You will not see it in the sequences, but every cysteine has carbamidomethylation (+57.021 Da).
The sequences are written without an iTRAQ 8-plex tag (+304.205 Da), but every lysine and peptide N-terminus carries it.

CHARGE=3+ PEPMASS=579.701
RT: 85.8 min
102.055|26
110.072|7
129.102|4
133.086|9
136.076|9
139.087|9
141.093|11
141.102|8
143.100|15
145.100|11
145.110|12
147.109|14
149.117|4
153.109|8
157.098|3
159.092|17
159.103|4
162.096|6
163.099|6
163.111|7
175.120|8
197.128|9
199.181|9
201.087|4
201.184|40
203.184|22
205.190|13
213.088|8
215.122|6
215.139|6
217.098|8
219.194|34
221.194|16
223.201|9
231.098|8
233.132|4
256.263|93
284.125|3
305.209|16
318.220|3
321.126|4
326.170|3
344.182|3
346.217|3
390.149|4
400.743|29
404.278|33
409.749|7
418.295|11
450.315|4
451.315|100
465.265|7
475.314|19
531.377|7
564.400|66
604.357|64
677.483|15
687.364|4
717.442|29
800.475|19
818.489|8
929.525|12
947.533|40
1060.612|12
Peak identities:
* 451.315 = y1 +K
* 564.400 = y2 +L
* 677.483 = y3 +I
* 404.278 = b1 +V
* 475.314 = b2 +A
* 604.357 = b3 +E
* 717.442 = b4 +I
* 818.489 = b5 +T
* 947.533 = b6 +E
* 1060.612 = b7 +L
* 800.475 = b5-H2O
* 929.525 = b6-H2O
* 197.128 = internal IT-H2O
* 201.087 = internal AE
* 213.088 = internal TE-H2O
* 215.139 = internal IT
* 231.098 = internal TE
* 326.170 = internal EIT-H2O
* 344.182 = internal EIT
* 102.055 = imm(E)
* 305.209 = tag ion
First choice: VAEITELILK, probability 99%
PTMs: only the fixed ones
Calculated monoisotopic mass: 1736.0909 Da
Explained intensity: 50%
Bonds covered: 9 of 9
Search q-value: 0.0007
From protein: Exosome complex component RRP45 (EXOSC9, Q06265)
Protein's organism: Homo sapiens
Measured neutral mass: 1736.081 Da

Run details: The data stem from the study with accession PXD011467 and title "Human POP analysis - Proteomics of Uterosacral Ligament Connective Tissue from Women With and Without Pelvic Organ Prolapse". The sample was sourced from Homo sapiens. Conditions of this sample: material: uterosacral ligament connective tissue. Enzyme: trypsin. Spectra were acquired on Q Exactive.